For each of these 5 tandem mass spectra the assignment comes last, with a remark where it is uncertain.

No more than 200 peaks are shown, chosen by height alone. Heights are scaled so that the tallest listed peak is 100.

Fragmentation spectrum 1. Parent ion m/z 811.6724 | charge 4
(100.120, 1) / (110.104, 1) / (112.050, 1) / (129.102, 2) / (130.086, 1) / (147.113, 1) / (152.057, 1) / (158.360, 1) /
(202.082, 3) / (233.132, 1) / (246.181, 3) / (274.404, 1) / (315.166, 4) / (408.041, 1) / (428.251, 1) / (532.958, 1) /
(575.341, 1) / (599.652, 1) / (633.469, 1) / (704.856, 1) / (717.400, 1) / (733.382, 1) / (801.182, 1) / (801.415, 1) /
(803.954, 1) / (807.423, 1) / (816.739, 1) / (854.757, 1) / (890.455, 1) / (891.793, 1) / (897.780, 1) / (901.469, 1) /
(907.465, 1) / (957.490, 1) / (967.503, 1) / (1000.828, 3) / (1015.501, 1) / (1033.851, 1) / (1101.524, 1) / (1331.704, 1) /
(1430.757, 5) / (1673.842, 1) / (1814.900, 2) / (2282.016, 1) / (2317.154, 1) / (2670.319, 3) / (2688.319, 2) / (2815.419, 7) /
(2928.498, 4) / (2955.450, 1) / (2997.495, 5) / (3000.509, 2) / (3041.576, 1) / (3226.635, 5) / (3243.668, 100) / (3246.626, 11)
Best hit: SNIIKQLEQEQMKQDVPSFRPGDTVEVK
Confidence: high, 90%
Not ruled out: none in contention
Modified residues: none | Calculated mass: 3242.6605 Da | Precursor error: -0.0 ppm
Labelled peaks:
147.113,y1
246.181,y2
575.341,y5
1331.704,y12
1430.757,y13
1673.842,y15
901.469,y16(2+)
2688.319,y23
202.082,b2
315.166,b3
428.251,b4
907.465,b15(2+)
890.455,b23(3+)
129.102,y1-18
130.086,y1-17
2670.319,y23-18
807.423,p-17(4+)
3243.668,p

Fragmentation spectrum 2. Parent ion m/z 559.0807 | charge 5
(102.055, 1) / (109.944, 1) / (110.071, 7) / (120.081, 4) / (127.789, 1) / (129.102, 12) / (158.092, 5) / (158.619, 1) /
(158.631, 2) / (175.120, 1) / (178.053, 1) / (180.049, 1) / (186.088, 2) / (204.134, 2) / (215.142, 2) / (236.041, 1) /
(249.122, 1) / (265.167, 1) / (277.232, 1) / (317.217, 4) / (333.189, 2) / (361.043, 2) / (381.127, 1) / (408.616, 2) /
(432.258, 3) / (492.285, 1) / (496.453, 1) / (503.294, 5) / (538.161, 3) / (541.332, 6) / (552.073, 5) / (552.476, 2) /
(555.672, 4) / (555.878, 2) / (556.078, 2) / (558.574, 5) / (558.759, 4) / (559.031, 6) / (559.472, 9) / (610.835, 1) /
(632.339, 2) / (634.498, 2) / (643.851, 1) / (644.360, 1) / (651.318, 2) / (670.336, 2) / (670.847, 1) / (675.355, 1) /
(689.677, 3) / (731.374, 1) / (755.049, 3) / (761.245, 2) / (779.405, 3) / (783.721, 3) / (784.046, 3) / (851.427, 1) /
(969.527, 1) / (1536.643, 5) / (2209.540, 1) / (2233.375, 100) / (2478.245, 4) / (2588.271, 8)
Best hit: NAEKSPVNHNVDHEEIAKFEAVASR
Confidence: high, 90%
Not ruled out: none in contention
Modified residues: none | Calculated mass: 2790.3685 Da | Precursor error: -0.5 ppm
Labelled peaks:
175.120,y1
333.189,y3
432.258,y4
503.294,y5
632.339,y6
779.405,y7
610.835,y11(2+)
675.355,y12(2+)
651.318,y17(3+)
783.721,y21(3+)
186.088,b2
2588.271,y23-18
158.092,a2
555.672,p-17(5+)
102.055,imm(E)
110.071,imm(H)
120.081,imm(F)
555.878,p-17(5+) isotope
556.078,p-17(5+) 2nd isotope

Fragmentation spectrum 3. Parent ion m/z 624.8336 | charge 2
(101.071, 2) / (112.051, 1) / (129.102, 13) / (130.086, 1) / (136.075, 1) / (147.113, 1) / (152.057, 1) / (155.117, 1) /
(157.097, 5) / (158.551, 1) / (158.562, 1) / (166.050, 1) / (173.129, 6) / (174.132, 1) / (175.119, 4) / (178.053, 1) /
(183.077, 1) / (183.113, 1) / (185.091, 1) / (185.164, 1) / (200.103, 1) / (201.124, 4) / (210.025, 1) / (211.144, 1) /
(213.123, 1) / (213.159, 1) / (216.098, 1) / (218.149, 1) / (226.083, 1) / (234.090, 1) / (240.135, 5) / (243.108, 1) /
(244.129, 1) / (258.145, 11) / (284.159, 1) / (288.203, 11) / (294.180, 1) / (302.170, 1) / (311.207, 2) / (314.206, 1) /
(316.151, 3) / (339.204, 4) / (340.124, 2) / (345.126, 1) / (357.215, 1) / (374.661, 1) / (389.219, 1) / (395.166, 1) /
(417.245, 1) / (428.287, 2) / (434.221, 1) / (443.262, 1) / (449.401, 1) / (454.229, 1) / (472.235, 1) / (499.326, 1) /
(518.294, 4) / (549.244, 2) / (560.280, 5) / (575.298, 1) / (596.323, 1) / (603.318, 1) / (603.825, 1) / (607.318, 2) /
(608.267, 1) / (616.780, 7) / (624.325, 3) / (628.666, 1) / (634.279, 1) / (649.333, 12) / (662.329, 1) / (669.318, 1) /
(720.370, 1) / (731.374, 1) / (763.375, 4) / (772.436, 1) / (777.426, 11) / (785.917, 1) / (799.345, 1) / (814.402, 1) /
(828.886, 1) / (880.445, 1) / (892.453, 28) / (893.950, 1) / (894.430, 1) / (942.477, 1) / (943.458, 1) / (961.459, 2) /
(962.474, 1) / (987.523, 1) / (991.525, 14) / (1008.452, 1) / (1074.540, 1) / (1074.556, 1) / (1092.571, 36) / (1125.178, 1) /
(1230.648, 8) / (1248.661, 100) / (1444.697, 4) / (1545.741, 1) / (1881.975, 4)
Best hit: GVTVDKMTELR
Confidence: very high, 99%
Not ruled out: none in contention
Modified residues: none | Calculated mass: 1247.6544 Da | Precursor error: -1.4 ppm
Labelled peaks:
175.119,y1
288.203,y2
417.245,y3
518.294,y4
649.333,y5
777.426,y6
389.219,y6(2+)
892.453,y7
991.525,y8
1092.571,y9
596.323,y10(2+)
157.097,b2
258.145,b3
357.215,b4
472.235,b5
731.374,b7
961.459,b9
1074.556,b10
240.135,b3-18
339.204,b4-18
454.229,b5-18
943.458,b9-18
129.102,a2
1248.661,p
173.129,int. VT-28
183.113,int. VT-18
201.124,int. VT
244.129,int. DK
316.151,int. TVD
174.132,int. VT-28 isotope

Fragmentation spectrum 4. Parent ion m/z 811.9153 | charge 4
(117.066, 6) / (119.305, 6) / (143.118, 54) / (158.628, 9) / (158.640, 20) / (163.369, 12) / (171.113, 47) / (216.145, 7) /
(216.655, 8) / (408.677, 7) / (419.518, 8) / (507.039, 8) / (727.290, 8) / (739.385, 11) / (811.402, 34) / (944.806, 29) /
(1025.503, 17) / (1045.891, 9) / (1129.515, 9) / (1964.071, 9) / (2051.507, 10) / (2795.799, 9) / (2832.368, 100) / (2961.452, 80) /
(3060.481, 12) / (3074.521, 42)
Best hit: AVIESENSAERDQLLENLQEGM[Oxidation]EVKGIVK
Confidence: low, 60%
Not ruled out: none in contention
Labelled peaks:
2832.368,y25
944.806,y25(3+)
2961.452,y26
3074.521,y27
1025.503,y27(3+)
171.113,b2
143.118,a2

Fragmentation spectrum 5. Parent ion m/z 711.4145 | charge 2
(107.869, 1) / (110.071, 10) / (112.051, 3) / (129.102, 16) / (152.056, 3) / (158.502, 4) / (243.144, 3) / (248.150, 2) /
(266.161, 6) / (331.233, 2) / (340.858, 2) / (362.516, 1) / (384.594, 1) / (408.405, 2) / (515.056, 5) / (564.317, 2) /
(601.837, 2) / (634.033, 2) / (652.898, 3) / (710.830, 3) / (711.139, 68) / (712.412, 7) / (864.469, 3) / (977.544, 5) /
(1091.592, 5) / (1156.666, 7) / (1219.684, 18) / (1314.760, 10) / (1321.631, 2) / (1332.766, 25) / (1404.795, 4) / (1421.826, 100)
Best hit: HKANLTAQINKLA
Confidence: very high, 99%
Not ruled out: none in contention
Modified residues: none | Calculated mass: 1420.8150 Da | Precursor error: -0.4 ppm
Labelled peaks:
331.233,y3
1156.666,y11
266.161,b2
564.317,b5
864.469,b8
977.544,b9
1091.592,b10
1219.684,b11
1332.766,b12
248.150,b2-18
601.837,b11-17(2+)
1314.760,b12-18
1421.826,p
110.071,imm(H)

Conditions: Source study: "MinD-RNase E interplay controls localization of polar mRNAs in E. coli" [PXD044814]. Taxon: Escherichia coli. Minicells purified and lysed; anti-GFP pull-down of MS2-GFP-bound mRNA-protein complexes; on-bead trypsin digestion, C18 stage tips; nano-UPLC (Easy-nLC1000) 240-min gradient on Q Exactive Plus, HCD; MaxQuant/Perseus analysis. The protease here was trypsin. Instrument used: Q Exactive Plus. Fragments with a clear isotope pattern were recalculated as singly charged ions.